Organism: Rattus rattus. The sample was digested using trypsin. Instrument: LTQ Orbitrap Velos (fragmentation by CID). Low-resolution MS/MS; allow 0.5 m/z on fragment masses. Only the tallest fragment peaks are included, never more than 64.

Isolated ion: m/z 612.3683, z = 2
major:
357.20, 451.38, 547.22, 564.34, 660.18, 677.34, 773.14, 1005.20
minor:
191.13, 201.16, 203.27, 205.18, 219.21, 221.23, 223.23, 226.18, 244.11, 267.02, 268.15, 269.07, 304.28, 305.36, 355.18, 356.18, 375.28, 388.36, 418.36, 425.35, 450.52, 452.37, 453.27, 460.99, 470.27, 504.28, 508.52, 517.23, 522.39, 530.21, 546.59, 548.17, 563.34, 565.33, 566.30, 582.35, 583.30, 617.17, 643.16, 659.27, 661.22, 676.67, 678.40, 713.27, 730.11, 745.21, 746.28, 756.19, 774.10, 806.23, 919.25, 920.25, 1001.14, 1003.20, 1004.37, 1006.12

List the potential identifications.
(itraq8)-IELLFER [high, 95%]

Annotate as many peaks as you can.
451.38 y3; 564.34 y4; 677.34 y5; 806.23 y6; 547.22 b2; 660.18 b3; 773.14 b4; 659.27 y5-H2O; 452.37 y3 M+1; 548.17 b2 M+1; 565.33 y4 M+1; 661.22 b3 M+1; 678.40 y5 M+1; 774.10 b4 M+1

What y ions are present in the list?
y3, y4, y5 and y6.

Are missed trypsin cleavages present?
There are none.